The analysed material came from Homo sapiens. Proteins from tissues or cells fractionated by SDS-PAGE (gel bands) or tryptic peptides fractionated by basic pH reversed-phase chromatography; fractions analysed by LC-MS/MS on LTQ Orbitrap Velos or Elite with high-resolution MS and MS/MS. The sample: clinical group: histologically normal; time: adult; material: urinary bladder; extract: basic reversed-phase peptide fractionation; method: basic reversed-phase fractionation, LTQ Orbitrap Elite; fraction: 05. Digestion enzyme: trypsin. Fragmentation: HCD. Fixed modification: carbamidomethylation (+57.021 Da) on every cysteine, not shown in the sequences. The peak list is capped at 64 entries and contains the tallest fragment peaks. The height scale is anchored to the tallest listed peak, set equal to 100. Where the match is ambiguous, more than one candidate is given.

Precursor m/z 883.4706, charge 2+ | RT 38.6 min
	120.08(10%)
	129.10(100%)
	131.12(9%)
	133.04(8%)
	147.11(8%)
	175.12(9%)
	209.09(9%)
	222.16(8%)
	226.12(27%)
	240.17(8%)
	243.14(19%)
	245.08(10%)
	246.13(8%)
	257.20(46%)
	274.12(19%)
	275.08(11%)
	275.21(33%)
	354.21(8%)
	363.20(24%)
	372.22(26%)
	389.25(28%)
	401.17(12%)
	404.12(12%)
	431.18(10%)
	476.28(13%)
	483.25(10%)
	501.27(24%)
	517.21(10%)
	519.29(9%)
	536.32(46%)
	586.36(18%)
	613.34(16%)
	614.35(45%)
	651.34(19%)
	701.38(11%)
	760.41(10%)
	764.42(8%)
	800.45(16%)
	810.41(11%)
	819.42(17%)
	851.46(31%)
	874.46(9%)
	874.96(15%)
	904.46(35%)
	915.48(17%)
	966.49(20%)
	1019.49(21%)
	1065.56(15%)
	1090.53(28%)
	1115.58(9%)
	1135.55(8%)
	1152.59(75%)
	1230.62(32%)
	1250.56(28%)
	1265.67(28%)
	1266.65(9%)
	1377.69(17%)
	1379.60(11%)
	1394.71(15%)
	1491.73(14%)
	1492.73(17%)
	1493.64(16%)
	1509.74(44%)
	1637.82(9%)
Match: KKDEISVDSLDFNKK
Probability: 0.99
Mods: none | Theoretical neutral mass: 1764.9258 Da | Precursor mass error: +0.5 ppm | Matched intensity: 70% | Bond coverage: 14 of 14 | Precursor neutral mass: 1764.927 Da | Stretches of unproven order: none
Fragment ions:
147.11	y1
275.21	y2
389.25	y3
536.32	y4
651.34	y5
764.42	y6
851.46	y7
966.49	y8
1065.56	y9
1152.59	y10
1265.67	y11
1394.71	y12
1509.74	y13
1637.82	y14
819.42	y14++
257.20	b2
372.22	b3
501.27	b4
614.35	b5
701.38	b6
800.45	b7
915.48	b8
1230.62	b11
1377.69	b12
1491.73	b13
810.41	b14++
129.10	y1-H2O
519.29	y4-NH3
240.17	b2-NH3
354.21	b3-H2O
483.25	b4-H2O
586.36	a5
874.96	precursor-NH3++
243.14	internal NK
245.08	internal DE
431.18	internal DSLD
120.08	F immonium
1492.73	b13 13C